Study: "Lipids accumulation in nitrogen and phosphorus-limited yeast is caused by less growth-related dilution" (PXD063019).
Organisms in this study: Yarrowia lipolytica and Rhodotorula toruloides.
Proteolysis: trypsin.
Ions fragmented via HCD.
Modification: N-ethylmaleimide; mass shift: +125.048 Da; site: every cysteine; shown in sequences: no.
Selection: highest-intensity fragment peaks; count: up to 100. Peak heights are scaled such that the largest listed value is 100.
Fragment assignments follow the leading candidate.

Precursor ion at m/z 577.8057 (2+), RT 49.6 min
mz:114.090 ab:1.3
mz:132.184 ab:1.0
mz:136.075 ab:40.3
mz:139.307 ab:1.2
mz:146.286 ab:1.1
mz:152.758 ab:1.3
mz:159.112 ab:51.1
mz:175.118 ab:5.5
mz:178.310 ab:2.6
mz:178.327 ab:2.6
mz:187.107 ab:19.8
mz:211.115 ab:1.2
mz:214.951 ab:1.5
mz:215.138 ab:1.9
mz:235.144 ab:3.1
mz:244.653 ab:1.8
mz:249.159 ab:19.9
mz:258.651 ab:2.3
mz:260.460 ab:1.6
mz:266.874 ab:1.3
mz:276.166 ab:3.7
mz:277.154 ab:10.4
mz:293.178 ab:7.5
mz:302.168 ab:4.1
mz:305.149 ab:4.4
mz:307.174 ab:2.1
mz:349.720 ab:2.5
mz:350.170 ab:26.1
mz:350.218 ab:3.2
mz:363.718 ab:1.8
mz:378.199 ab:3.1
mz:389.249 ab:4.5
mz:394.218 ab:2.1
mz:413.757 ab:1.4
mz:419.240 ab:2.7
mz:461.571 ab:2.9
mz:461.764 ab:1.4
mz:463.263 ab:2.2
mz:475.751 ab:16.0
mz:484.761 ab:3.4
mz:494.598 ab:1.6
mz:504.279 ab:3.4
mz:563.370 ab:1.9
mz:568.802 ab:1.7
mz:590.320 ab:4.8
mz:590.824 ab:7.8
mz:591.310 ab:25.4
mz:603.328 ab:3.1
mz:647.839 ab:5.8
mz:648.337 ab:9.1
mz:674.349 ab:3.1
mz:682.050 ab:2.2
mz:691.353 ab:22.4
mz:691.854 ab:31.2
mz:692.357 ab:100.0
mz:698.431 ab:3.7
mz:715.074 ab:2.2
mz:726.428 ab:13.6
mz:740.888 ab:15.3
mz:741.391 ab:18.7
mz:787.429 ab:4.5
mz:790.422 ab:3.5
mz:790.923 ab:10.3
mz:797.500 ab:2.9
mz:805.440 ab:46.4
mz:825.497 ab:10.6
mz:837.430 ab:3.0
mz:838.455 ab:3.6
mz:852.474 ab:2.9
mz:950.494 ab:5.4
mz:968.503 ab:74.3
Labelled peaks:
m/z 175.118: y1
m/z 276.166: y2
m/z 389.249: y3
m/z 504.279: y4
m/z 591.310: y5
m/z 692.357: y6
m/z 805.440: y7
m/z 968.503: y8
m/z 484.761: y8++
m/z 187.107: b2
m/z 350.170: b3
m/z 674.349: y6-H2O
m/z 787.429: y7-H2O
m/z 394.218: y7-H2O++
m/z 950.494: y8-H2O
m/z 475.751: y8-H2O++
m/z 159.112: a2
m/z 568.802: precursor-H2O++
m/z 215.138: int(LT)
m/z 249.159: int(YL-CO)
m/z 277.154: int(YL)
m/z 302.168: int(LTS)
m/z 378.199: int(YLT)
m/z 136.075: imm. Y
Possible peptides:
1. SVYLTSDLTR (confidence 99%)
Mods: none
Calculated monoisotopic mass: 1153.5979 Da
Precursor mass error: -0.9 ppm
Cleavages seen: 8 of 9
Measured neutral mass: 1153.597 Da
Order not shown by the fragments: S1-V2
Likely also present: YVRPPIVVSDVSRPHPMTVR (4+), giving b3 419.240, y5 603.328, b6 726.428, b7 825.497